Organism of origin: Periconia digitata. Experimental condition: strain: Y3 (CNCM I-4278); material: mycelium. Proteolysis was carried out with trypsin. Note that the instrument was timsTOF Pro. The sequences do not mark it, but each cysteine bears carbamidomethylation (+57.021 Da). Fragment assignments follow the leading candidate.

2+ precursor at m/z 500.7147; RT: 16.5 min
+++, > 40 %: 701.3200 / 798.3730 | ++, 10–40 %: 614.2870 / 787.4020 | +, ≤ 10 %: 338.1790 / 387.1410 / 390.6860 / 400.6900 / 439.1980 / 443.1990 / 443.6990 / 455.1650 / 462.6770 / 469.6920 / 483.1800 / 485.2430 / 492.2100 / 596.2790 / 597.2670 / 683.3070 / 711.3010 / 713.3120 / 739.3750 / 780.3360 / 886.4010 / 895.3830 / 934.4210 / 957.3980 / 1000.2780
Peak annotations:
mz,ion
338.18,y(2) +YR
485.24,y(3) +F
614.29,y(4) +E
701.32,y(5) +S
798.37,y(6) +P
443.20,y(7)++ +S
387.14,b(4)
596.28,y(4)-H2O
597.27,y(4)-NH3
683.31,y(5)-H2O
390.69,y(6)-H2O++
492.21,parent-NH3++
Candidate sequences: {"DSPSEFYR": "almost certain"}
PTMs: none
Monoisotopic mass: 999.4298 Da
Mass error: -14.9 ppm
Share of listed intensity explained: 83%
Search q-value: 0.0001
Protein: NAD-dependent epimerase/dehydratase domain-containing protein (PDIGIT_LOCUS12182, A0A9W4URJ1)
Protein's organism: Periconia digitata
Precursor neutral mass: 999.415 Da
Order not shown by the fragments: Y7-R8